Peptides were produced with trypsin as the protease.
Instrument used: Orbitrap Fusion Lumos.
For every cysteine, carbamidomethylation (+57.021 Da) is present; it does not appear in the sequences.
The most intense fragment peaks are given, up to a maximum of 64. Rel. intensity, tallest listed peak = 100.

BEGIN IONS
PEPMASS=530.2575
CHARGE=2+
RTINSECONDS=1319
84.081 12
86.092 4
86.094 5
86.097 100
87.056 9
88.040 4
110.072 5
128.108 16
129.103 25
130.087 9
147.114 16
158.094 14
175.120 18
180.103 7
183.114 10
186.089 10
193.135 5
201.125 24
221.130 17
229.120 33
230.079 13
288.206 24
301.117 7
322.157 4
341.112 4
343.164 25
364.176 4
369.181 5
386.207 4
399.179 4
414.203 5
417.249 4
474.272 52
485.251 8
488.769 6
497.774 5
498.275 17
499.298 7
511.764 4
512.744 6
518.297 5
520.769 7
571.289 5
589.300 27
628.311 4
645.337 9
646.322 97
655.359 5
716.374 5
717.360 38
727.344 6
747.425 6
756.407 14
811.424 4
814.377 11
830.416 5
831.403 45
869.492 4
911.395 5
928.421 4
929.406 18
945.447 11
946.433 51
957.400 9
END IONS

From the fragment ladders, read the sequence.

Since the precursor at m/z 530.2575 has charge 2+, its neutral mass is 1058.500 Da.

Start at 19.018 (water plus a proton) and follow the y series from the C-terminus:
y1 175.120: +156.102 = R
y2 288.206: +113.086 = L/I
y3 417.249: +129.043 = E
y4 474.272: +57.023 = G
y5 589.300: +115.028 = maybe D
y6 646.322: +57.022 = G
y7 717.360: +71.038 = A
y8 831.403: +114.043 = N
y9 946.433: +115.030 = D
Last y ion to whole peptide (MH+): 113.07 = L/I

b ladder as read from the N-terminus, with a proton (1.007) as the base:
b2 229.120: +228.113 = a gap consistent with D + L/I, or E + V, or M + P
b3 343.164: +114.044 = N
b4 414.203: +71.039 = A

These singly charged ions give only part of the sequence: LDNAG[gap 115.028]GELR. Read L as L or I.

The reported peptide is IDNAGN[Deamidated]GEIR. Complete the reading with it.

115.028: N[Deamidated], 115.027 by calculation
The peptide's calculated mass is 1058.499 Da.

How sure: confident, 99%
Peak annotations: 86.097: imm. L/I, 646.322: y6, 474.272: y4, 946.433: y9, 831.403: y8, 717.360: y7, 229.120: b2, 589.300: y5, 343.164: b3, 288.206: y2, 201.125: a2, 175.120: y1, 929.406: y9-NH3, 158.094: y1-NH3, 230.079: int DN, 814.377: y8-NH3, 186.089: int NA, 87.056: imm. N, 301.117: int DNA, 414.203: b4, 571.289: y5-H2O, 88.040: imm. D, 386.207: a4, 928.421: y9-H2O, 417.249: y3, 628.311: y6-H2O